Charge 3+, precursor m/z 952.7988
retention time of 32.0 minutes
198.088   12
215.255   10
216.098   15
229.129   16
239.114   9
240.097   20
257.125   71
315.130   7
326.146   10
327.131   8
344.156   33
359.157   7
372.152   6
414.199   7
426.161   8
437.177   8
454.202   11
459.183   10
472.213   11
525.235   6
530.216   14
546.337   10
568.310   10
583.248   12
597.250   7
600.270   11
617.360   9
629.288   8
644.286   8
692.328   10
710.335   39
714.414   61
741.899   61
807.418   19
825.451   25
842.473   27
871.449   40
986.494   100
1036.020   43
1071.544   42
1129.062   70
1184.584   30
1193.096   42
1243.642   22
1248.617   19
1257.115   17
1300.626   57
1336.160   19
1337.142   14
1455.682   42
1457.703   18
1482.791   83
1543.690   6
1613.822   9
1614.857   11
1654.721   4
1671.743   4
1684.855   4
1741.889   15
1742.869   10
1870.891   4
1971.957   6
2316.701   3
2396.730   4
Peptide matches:
1) NAASQQDAVTEGAMPAATGKDQPPSTGKK, probability 0.99
Elemental formula: C117H194N36O45S; Monoisotopic mass: 2855.3719 Da; Precursor error: +0.9 ppm; Share of listed intensity explained: 80%; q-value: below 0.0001; Protein match: Myb-binding protein 1A (Mybbp1a, Q7TPV4); Residues: 1195-1223; Neutral mass: 2855.375 Da; Residues the ladder does not order: N1-A2, T10-E11, P15-D21, P24-K29
Interpreted peaks: 198.088 [internal SQ-H2O], 216.098 [internal SQ], 229.129 [a3], 239.114 [b3-H2O], 240.097 [b3-NH3], 257.125 [b3], 315.130 [internal QDA], 326.146 [b4-H2O], 327.131 [b4-NH3], 344.156 [b4], 359.157 [internal TEGA], 372.152 [internal QQD], 414.199 [internal QDAV], 454.202 [b5-H2O], 459.183 [internal SQQD], 472.213 [b5], 568.310 [internal PPSTGK], 583.248 [b6-NH3], 600.270 [b6], 617.360 [y6], 714.414 [y7], 741.899 [y15^2+], 807.418 [y16^2+], 825.451 [y8-NH3], 842.473 [y8], 871.449 [y18^2+], 986.494 [y20^2+], 1036.020 [y21^2+], 1071.544 [y22^2+], 1129.062 [y23^2+], 1184.584 [y24-NH3^2+], 1193.096 [y24^2+], 1248.617 [y25-NH3^2+], 1257.115 [y25^2+], 1300.626 [y26^2+], 1336.160 [y27^2+], 1482.791 [y15], 1613.822 [y16], 1684.855 [y17], 1741.889 [y18], 1971.957 [y20]

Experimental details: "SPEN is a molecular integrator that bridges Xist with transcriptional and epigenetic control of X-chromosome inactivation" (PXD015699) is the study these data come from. The sample under study is from Mus musculus. Recorded for this sample: material: nuclear extract; extract: GFP-trap immunoprecipitate. Proteolytic enzyme: trypsin. Spectra were acquired by HCD fragmentation; the instrument was Q Exactive HF-X.